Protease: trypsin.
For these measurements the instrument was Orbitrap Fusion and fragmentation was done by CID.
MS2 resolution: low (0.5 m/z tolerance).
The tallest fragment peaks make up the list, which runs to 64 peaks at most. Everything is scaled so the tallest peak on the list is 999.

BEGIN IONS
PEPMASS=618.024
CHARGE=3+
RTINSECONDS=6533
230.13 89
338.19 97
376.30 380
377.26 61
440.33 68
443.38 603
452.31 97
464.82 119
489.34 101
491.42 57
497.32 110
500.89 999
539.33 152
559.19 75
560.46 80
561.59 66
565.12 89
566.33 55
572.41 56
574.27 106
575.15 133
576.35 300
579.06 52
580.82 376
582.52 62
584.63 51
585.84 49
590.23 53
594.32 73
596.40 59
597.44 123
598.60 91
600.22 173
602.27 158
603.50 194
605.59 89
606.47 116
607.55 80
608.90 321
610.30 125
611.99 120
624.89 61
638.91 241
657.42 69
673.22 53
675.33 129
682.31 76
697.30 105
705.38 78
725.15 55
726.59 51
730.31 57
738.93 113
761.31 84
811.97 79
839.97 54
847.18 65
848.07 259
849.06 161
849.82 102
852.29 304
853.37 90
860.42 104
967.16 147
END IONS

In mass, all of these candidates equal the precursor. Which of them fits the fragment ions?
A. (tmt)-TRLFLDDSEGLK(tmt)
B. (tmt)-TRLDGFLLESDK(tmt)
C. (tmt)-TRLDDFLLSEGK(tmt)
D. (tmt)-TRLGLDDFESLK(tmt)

D, namely (tmt)-TRLGLDDFESLK(tmt). The b and y ion matches total 9 for A, 5 for B, 6 for C and 16 for D.

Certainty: secure
Fragment ions:
376.30: y1
377.26: y1 M+1
443.38: b6²⁺
489.34: y2
500.89: b7²⁺
559.19: y3-NH3
565.12: b8-H2O²⁺
574.27: b8²⁺
576.35: y3
600.22: b3
611.99: prec-H2O³⁺
638.91: b9²⁺
657.42: b4
673.22: b10-H2O²⁺
682.31: b10²⁺
705.38: y4
738.93: b11²⁺
761.31: y11²⁺
852.29: y5
853.37: y5 M+1